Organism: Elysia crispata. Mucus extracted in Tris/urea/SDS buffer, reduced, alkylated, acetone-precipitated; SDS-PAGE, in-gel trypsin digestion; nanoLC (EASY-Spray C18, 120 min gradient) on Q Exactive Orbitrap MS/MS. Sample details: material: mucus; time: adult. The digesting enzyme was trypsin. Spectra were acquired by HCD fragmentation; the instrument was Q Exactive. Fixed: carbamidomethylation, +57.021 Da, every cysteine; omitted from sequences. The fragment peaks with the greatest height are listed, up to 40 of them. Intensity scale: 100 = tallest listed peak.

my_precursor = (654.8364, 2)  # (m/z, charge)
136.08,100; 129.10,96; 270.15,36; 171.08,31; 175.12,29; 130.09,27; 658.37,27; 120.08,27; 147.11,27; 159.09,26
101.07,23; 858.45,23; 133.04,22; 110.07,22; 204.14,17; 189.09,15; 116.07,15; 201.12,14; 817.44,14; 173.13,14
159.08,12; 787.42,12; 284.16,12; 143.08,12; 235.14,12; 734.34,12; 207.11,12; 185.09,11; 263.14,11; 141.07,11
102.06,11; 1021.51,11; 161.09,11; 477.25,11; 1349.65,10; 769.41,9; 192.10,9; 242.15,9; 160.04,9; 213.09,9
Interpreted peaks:
  102.06 immonium E
  129.10 y1-H2O
  130.09 y1-NH3
  136.08 immonium Y
  147.11 y1
  161.09 a2
  171.08 b2-H2O
  173.13 int TV-CO
  185.09 int PS
  189.09 b2
  201.12 int TV
  235.14 int VY-CO
  263.14 int VY
  270.15 b3-H2O
  284.16 int PSV
  658.37 y6
  769.41 y7-H2O
  787.42 y7
  858.45 y8
  1021.51 y9
Interpretation: STVYAEPSVVEK (confidence 0.99)
Molecular formula: C58H93N13O21
Calculated monoisotopic mass: 1307.6609 Da
Share of listed intensity explained: 62%
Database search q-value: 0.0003
Neutral mass: 1307.658 Da